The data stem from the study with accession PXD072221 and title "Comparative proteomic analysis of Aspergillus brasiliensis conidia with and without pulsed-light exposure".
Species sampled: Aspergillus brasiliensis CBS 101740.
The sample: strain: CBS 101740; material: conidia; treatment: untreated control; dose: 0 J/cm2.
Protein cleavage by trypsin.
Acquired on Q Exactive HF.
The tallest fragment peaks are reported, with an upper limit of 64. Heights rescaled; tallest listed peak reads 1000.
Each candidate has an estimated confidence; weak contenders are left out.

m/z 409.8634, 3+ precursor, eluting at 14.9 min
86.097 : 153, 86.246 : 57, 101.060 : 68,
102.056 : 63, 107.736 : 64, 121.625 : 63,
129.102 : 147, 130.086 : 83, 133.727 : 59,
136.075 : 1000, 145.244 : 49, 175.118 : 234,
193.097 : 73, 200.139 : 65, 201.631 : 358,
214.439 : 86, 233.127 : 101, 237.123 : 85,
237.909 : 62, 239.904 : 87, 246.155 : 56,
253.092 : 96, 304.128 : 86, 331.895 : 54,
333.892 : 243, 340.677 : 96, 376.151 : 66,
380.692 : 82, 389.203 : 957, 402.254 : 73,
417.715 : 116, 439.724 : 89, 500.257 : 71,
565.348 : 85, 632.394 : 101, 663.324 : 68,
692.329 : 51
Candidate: EGYTPYDARR
Conf.: secure, 99%
Monoisotopic mass: 1226.5680 Da | Error: +0.3 ppm | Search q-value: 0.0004 | Taxon: Aspergillus brasiliensis | Measured neutral mass: 1226.568 Da | Stretches of unproven order: E1-Y3, Y6-D7, A8-R9
Annotation: a1 102.056; imm. Y 136.075; y1 175.118; y3^2+ 201.631; y5^2+ 340.677; internal-PYD 376.151; y6-NH3^2+ 380.692; y6^2+ 389.203; y3 402.254; y7^2+ 439.724; y4-NH3 500.257; y5-NH3 663.324